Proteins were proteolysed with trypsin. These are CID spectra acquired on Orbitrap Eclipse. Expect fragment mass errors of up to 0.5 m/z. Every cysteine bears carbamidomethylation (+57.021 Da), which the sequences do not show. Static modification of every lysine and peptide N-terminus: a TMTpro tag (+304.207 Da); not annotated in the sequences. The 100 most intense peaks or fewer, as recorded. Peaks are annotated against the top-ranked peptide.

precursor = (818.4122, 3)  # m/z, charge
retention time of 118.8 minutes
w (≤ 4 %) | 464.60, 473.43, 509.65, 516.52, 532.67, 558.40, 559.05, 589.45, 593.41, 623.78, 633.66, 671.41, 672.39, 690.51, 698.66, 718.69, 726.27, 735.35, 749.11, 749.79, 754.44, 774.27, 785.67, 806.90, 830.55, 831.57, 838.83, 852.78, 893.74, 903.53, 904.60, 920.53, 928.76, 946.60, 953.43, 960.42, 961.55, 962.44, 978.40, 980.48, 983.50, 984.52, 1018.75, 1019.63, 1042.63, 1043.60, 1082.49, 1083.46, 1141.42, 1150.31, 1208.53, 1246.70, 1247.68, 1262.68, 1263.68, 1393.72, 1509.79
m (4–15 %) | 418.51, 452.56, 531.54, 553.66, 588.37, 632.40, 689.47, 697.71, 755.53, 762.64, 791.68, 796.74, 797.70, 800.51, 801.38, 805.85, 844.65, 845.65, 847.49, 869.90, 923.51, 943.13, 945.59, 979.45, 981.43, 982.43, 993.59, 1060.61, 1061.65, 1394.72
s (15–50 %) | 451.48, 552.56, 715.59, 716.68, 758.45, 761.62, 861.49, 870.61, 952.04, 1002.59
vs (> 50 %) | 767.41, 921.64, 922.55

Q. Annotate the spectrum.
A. y_1 +K = 451.48, y_2 +T = 552.56, y_3 +Y = 715.59, y_4 +E = 844.65, y_5 +T = 945.59, y_5^2 = 473.43, y_6 +D = 1060.61, b_1 +L = 418.51, b_2 +L = 531.54, b_4 +TE = 761.62, b_5 +C = 921.64, b_7^2 +PP = 558.40, b_8 +M = 1246.70, b_9^2 +M[Oxidation] = 697.71, y_6-H2O = 1042.63, y_1 isotope = 452.56, b_2 isotope = 532.67, y_2 isotope = 553.66, y_3 isotope = 716.68, b_4 isotope = 762.64, y_4 isotope = 845.65, b_5 isotope = 922.55, y_5 isotope = 946.60, y_6-H2O isotope = 1043.60

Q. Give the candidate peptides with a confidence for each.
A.
  LLTECPPMM[Oxidation]DTEYTK (85%)
  LLTECPPM[Oxidation]MDTEYTK (15%)
Localization is not certain.

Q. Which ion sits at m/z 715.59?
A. The signal at m/z 715.59 is annotated y_3: the last 3 residues (YTK), charge 1+.

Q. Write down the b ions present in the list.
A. b1, b2, b4, b5, b7, b8 and b9.

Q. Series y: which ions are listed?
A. y1, y2, y3, y4, y5 and y6.

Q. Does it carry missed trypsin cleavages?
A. There are none.